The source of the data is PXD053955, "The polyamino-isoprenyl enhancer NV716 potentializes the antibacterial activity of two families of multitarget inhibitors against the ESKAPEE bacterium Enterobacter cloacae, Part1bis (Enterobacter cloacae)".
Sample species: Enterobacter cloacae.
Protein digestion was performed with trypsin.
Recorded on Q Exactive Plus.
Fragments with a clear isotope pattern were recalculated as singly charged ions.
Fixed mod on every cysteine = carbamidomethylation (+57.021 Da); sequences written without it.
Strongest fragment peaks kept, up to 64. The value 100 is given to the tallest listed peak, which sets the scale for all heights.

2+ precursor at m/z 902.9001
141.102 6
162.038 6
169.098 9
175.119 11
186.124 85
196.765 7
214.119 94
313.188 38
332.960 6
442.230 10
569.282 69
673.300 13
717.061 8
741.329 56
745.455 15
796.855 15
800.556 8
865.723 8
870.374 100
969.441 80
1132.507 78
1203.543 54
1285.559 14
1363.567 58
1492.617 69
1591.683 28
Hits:
  NVVECAYVEGDGEHAR, probability 99%
Modified residues: only the fixed ones
Precursor mass error: +0.6 ppm
Intensity explained: 89%
Cleavages seen: 10 of 15
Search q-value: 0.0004
From protein: Malate dehydrogenase (mdh, A0A7H8UCD5)
Position in protein: 247-262
Species: Enterobacter cloacae
Measured neutral mass: 1803.786 Da
Stretches of unproven order: N1-V2, G10-D11, G12-A15
Ion assignments: y1 at 175.119, a2 at 186.124, b2 at 214.119, b3 at 313.188, b4 at 442.230, y5 at 569.282, b6 at 673.300, y7 at 741.329, y8 at 870.374, y9 at 969.441, y10 at 1132.507, y11 at 1203.543, y12 at 1363.567, y13 at 1492.617, y14 at 1591.683